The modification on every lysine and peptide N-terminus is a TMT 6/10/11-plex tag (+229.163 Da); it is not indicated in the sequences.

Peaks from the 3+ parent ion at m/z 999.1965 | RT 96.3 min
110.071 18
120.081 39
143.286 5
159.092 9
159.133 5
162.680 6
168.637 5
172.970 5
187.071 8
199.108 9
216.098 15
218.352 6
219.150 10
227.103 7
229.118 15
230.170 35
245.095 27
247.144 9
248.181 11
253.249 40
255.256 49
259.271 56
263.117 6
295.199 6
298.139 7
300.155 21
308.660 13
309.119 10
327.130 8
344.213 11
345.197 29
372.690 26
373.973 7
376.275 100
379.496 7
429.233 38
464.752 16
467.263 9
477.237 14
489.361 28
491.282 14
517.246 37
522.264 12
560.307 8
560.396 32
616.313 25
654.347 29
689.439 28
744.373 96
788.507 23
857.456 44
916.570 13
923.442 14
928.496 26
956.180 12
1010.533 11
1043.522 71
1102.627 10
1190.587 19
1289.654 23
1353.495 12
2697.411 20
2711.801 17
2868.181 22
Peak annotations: y1+ +K at 376.28 | y2+ +I at 489.36 | y3+ +A at 560.40 | y4+ +E at 689.44 | y5+ +V at 788.51 | y6+ +Q at 916.57 | y8+ +GE at 1102.63 | b1+ +N(+0.98) at 345.20 | b3+ +GD at 517.25 | b4+ +V at 616.31 | b5+ +Q at 744.37 | b6+ +L at 857.46 | b7+ +A at 928.50 | b8+ +D at 1043.52 | b9+ +F at 1190.59 | b10+ +V at 1289.65 | int. AD at 187.07 | int. SQ at 216.10 | int. FV-CO at 219.15 | int. VE at 229.12 | int. FV at 247.14 | int. LAD at 300.16 | Imm-F at 120.08 | whole tag at 230.17
Possible peptides:
#1 N(+0.98)GDVQLADFVESQFLGEQVEAIK: 95%
Modifications: deamidation on N1 | Molecular formula: C128[13C]8H213N29[15N]2O44 | Calculated monoisotopic mass: 2994.5592 Da | Mass error: +2.8 ppm | Bond coverage: 16 of 22 | Source protein: Ferritin (KIW84_021040, A0A9D4YB96) | Residues the ladder does not order: G2-D3, E11-L15, G16-E17

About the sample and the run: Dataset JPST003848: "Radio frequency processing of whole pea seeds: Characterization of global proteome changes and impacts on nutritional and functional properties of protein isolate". The sample comes from Lathyrus oleraceus subsp. oleraceus. Conditions of this sample: material: seed protein isolate. Proteins were subjected to digestion with trypsin. The mass spectrometer was Q Exactive.